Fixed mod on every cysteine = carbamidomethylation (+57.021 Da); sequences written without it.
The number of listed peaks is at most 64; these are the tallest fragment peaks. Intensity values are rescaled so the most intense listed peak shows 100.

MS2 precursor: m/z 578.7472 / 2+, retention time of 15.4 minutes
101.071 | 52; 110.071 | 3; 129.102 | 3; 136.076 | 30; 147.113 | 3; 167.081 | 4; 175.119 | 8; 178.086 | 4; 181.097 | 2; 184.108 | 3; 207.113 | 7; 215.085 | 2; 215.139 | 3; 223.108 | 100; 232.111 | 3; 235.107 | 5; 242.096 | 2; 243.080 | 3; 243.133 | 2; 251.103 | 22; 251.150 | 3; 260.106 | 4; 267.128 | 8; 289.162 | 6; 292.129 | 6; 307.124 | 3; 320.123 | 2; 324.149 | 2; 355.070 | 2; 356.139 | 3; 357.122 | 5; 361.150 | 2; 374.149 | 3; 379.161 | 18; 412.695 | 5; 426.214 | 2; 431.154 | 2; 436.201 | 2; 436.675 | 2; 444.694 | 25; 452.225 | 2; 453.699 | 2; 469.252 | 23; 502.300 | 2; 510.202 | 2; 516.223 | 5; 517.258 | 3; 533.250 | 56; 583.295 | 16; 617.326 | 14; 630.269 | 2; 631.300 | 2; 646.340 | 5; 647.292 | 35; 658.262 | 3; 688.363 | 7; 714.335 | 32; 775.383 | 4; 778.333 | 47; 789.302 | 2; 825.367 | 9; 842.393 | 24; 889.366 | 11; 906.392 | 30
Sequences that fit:
1) SYQMNPM(+15.99)NR (confidence 99%)
Chemical formula: C46H73N15O16S2; Mass error: -0.2 ppm; Intensity explained: 78%; Stretches of unproven order: S1-Y2
Matched peaks: imm Q (101.071); imm Y (136.076); y1 (175.119); a2 (223.108); int. QM-CO (232.111); b2 (251.103); int. QM (260.106); y4++ (267.128); y2 (289.162); int. YQ (292.129); y5++ (324.149); b3-H2O (361.150); int. QMN (374.149); b3 (379.161); y3 (436.201); y7++ (453.699); y4-CH4SO (469.252); b4 (510.202); y4-NH3 (516.223); y4 (533.250); y5-CH4SO (583.295); y5-NH3 (630.269); y5 (647.292); y6-CH4SO (714.335); y6 (778.333); y7-CH4SO (842.393); y7-NH3 (889.366); y7 (906.392)

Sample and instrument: Digestion enzyme: trypsin. Acquisition: HCD on Orbitrap Exploris 480.